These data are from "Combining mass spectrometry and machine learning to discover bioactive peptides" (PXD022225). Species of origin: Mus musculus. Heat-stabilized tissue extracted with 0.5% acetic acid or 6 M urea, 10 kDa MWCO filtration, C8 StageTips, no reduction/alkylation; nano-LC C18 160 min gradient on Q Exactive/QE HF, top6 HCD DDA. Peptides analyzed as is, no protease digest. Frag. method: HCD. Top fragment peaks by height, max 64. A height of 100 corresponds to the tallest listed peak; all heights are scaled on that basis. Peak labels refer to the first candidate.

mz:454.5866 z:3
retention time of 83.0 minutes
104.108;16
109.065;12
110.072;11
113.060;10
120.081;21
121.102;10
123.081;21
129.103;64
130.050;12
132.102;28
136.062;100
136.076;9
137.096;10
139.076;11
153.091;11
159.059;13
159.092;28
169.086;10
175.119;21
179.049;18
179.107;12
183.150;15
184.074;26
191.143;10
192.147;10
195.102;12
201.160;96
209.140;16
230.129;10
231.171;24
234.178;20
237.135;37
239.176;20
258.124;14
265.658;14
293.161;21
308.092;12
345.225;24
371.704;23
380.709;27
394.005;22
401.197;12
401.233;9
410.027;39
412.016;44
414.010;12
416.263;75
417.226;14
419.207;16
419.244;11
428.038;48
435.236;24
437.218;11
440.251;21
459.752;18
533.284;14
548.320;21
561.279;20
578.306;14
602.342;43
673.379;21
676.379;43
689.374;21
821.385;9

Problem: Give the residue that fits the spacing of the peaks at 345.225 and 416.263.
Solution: The residue matching the gap of 71.038 is alanine (A), residue mass 71.037.

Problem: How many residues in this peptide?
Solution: Peptide length = 12 residues.

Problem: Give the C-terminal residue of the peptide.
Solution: R = arginine.

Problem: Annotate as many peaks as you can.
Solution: 175.12 [y1+ +R], 345.23 [y3+ +VA], 416.26 [y4+ +A], 602.34 [y5+ +W], 673.38 [y6+ +A], 561.28 [b5+], 689.37 [b6+ +K], 380.71 [b7++ +A], 293.16 [y5-NH3++], 371.70 [b7-H2O++], 533.28 [a5+], 120.08 [F immonium], 159.09 [W immonium]

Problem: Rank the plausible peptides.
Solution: GERAFKAWAVAR
Probability: 99%
Lower-ranked matches: none

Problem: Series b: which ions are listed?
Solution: b5, b6 and b7.

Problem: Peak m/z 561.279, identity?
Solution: The ion b5+ gives the peak at m/z 561.279; it corresponds to the first 5 residues (GERAF), charge 1+.

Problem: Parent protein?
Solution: Albumin (Alb, P07724), residues 231 to 242; the same sequence is also encoded elsewhere (other genes: 1).